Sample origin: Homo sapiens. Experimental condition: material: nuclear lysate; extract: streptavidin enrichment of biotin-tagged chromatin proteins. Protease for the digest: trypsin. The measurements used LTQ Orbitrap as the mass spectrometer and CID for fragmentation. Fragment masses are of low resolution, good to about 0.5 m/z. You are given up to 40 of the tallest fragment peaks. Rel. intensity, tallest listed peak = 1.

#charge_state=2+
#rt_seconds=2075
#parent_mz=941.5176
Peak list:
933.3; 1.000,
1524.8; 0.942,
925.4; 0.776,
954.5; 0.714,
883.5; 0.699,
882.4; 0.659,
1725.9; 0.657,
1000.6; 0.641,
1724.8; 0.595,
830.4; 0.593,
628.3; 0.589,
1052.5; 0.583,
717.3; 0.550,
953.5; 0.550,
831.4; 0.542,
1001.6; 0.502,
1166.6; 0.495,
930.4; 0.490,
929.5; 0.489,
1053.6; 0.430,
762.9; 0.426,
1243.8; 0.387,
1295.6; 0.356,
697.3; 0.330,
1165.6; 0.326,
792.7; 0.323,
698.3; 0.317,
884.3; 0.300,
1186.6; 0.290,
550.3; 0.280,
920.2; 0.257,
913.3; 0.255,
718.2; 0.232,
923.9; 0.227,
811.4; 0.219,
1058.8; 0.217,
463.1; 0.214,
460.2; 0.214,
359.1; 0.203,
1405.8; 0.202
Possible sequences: {"[TMT6plex]-TEQELVAGQFSSK[TMT6plex]": "secure, 99%"}
Precursor mass error: -2.3 ppm; Intensity explained: 43%; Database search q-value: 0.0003; Protein match: Retroelement silencing factor 1 (RESF1, Q9HCM1); Residues: 1270-1282; Organism: Homo sapiens; Observed mass: 1881.021 Da
Explained peaks: b2 460.2, y2 463.1, y3 550.3, y4 697.3, b4 717.3, b4 M+1 718.2, b5 830.4, y6 882.4, b6 929.5, precursor-NH3^2 933.3, y7 953.5, b7 1000.6, b7 M+1 1001.6, y8 1052.5, y8 M+1 1053.6, y9 1165.6, y11-NH3 1405.8